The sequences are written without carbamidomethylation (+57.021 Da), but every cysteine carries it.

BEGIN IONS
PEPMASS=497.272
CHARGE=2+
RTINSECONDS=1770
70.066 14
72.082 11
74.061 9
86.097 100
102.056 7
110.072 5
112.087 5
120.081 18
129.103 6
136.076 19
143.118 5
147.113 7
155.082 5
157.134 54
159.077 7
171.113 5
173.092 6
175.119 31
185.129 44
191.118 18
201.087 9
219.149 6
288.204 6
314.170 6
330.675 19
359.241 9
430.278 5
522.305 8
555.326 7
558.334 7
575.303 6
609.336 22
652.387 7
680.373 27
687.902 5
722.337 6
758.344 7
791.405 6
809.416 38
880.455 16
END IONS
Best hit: LAEASYAIR - near certain, 99%
Modified residues: none | Molecular formula: C44H72N12O14 | Calculated mass: 992.5291 Da | Matched intensity: 70% | Backbone bonds with an ion: 8 of 8 | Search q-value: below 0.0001 | Protein match: Pyridoxal phosphate phosphatase (FRAAL5187, Q0RFB9) | Position in protein: 153-161 | Taxon: Frankia alni | Order not fixed by the main ion series: none
Assigned peaks:
| m/z | ion |
|---|---|
| 86.097 | immonium L/I |
| 157.134 | a2 |
| 185.129 | b2 |
| 809.416 | y7 |
| 175.119 | y1 |
| 680.373 | y6 |
| 609.336 | y5 |
| 136.076 | immonium Y |
| 880.455 | y8 |
| 359.241 | y3 |
| 201.087 | int AE |
| 522.305 | y4 |
| 102.056 | immonium E |
| 159.077 | int AS |
| 314.170 | b3 |
| 173.092 | int AE-CO |
| 791.405 | y7-H2O |
| 288.204 | y2 |
| 112.087 | immonium R-NH3 |

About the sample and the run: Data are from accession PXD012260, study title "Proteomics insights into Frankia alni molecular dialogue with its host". Species sampled: Frankia alni ACN14a. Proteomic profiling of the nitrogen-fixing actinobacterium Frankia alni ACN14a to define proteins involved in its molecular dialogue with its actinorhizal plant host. Conditions of this sample: strain: ACN14a. The proteins were cleaved with trypsin. The mass spectrometer used for acquisition was Q Exactive.